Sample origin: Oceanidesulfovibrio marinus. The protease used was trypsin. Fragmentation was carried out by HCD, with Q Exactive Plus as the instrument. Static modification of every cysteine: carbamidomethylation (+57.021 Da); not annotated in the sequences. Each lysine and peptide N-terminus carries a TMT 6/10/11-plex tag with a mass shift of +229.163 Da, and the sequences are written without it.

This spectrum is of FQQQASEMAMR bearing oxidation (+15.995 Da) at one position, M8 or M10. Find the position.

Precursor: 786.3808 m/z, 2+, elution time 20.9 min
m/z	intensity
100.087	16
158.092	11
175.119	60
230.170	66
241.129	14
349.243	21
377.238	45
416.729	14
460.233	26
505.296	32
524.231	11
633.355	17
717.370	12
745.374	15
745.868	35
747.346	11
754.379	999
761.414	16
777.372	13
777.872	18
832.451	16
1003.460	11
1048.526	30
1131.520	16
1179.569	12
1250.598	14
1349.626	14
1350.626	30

The evidence from b(8) at 1179.569 and b(9) at 1250.598 fits M10 and not M8. site: M10 | peptide: FQQQASEMAM(+15.99)R.

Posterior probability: 98%
Peak annotations: 158.092 -> y(1)-NH3 | 175.119 -> y(1) | 230.170 -> intact tag | 349.243 -> a(1) | 377.238 -> b(1) | 460.233 -> y(4)-CH4SO | 505.296 -> b(2) | 524.231 -> y(4) | 633.355 -> b(3) | 747.346 -> y(7)-CH4SO | 754.379 -> precursor-CH4SO 2+ | 761.414 -> b(4) | 777.372 -> precursor-H2O 2+ | 777.872 -> precursor-NH3 2+ | 832.451 -> b(5) | 1003.460 -> y(9)-CH4SO | 1048.526 -> b(7) | 1131.520 -> y(10)-CH4SO | 1179.569 -> b(8) | 1250.598 -> b(9)